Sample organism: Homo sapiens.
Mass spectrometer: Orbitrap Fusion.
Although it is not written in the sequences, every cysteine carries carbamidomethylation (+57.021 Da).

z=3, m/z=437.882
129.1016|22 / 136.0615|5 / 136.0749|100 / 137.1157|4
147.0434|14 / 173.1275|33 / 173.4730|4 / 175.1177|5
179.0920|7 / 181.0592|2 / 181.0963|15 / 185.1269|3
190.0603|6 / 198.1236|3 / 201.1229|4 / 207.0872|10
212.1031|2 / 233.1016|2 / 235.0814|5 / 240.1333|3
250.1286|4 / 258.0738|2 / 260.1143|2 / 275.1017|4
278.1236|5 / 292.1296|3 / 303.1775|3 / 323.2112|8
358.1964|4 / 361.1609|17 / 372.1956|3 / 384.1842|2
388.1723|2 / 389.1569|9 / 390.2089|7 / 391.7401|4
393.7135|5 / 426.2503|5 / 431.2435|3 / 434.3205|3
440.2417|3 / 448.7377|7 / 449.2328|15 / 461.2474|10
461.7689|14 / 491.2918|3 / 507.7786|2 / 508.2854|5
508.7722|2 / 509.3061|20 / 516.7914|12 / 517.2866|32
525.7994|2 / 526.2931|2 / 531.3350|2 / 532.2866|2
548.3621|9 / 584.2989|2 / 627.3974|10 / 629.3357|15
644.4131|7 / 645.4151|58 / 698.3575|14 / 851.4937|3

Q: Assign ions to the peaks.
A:
y3	434.32
y4	548.36
y5	645.42
y5²⁺	323.21
y6²⁺	391.74
b2	292.13
y1-H2O	137.12
y4-NH3	531.34
y7-H3PO4	851.49
y7-H3PO4²⁺	426.25
y8-H3PO4²⁺	461.77
y9-H3PO4²⁺	525.80
b2-NH3	275.10
int. PNLR[Label:13C(6)15N(4)]	491.29
Y immonium	136.07
y9-H3PO4²⁺ 13C	526.29

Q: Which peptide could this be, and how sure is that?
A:
1. YQAS[Phospho]HPNLR[Label:13C(6)15N(4)]K[Label:13C(6)15N(2)]	almost certain

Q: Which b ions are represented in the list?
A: b2.

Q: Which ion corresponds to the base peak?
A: At m/z 136.0749 the ion is Y immonium, which denotes the immonium ion of tyrosine.